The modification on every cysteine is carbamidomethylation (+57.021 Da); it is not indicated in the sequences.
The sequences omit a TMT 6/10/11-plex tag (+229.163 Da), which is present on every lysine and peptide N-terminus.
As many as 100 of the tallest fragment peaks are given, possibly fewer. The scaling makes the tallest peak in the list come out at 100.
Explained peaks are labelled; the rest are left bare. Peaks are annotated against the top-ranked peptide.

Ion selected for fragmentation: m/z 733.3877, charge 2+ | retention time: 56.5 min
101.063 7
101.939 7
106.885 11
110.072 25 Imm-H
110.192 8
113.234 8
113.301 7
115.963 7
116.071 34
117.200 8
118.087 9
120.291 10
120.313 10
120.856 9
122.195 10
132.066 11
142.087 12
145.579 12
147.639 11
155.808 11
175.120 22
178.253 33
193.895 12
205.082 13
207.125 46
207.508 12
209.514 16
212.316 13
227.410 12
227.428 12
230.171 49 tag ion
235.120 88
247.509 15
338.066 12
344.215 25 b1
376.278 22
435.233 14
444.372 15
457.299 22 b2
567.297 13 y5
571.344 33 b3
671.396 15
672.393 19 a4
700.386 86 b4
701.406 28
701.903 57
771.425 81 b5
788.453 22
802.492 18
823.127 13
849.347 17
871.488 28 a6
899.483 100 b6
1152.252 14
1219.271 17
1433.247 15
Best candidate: NLNEAQPHTVN
Confidence: 99%
PTMs: only the fixed ones; Formula: C59[13C]4H101N18[15N]O21; Calculated mass: 1464.7524 Da; Mass error: +5.8 ppm; Bond coverage: 6 of 10; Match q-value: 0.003; Species: Desulfitobacterium hafniense; Specificity: one end was not made by the enzyme

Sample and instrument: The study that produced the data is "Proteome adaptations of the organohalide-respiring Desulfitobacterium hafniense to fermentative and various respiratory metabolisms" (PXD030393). The sample material stems from Desulfitobacterium hafniense DCB-2. The sample: strain: DCB-2; material: cells; extract: OFF-Gel peptide fraction; fraction: 05. The proteins underwent trypsin digestion. Peptides were fragmented with HCD and the spectra were recorded on Orbitrap Fusion Lumos.